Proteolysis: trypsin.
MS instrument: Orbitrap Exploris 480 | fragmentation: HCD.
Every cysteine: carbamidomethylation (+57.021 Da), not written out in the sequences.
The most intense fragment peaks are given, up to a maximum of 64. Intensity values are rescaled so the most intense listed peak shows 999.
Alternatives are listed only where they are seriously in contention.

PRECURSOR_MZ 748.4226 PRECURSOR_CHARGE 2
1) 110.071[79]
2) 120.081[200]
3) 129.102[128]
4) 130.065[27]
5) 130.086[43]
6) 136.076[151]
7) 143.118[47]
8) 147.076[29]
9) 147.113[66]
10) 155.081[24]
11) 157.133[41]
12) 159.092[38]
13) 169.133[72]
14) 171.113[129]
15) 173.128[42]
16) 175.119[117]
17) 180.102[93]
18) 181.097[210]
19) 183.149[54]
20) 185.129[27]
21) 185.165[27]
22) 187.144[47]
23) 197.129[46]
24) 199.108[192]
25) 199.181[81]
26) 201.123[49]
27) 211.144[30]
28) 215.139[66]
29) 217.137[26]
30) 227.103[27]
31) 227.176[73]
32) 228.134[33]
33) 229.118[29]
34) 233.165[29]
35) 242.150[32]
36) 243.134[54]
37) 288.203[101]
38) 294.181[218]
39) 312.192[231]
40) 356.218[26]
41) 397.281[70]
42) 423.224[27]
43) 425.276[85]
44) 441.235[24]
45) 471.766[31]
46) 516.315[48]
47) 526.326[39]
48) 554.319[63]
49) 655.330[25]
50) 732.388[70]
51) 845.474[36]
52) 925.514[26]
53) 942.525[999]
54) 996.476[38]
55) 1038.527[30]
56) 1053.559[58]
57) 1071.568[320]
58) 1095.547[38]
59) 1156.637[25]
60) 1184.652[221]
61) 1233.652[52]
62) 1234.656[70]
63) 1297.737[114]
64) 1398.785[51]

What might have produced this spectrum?
PTLLEPISEVEIR
Probability: 0.99

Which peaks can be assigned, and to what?
175.119,y1
288.203,y2
516.315,y4
732.388,y6
845.474,y7
942.525,y8
471.766,y8²⁺
1071.568,y9
1184.652,y10
1297.737,y11
1398.785,y12
199.108,b2
312.192,b3
425.276,b4
554.319,b5
1053.559,y9-H2O
181.097,b2-H2O
294.181,b3-H2O
171.113,a2
397.281,a4
526.326,a5
173.128,internal-IS-CO
183.149,internal-PI-CO
187.144,internal-TL-CO
197.129,internal-TL-H2O
199.181,internal-LL-CO
201.123,internal-IS
211.144,internal-PI
215.139,internal-TL
227.103,internal-EP
227.176,internal-LL
229.118,internal-EV
243.134,internal-LE
356.218,internal-LLE
655.330,internal-PISEVE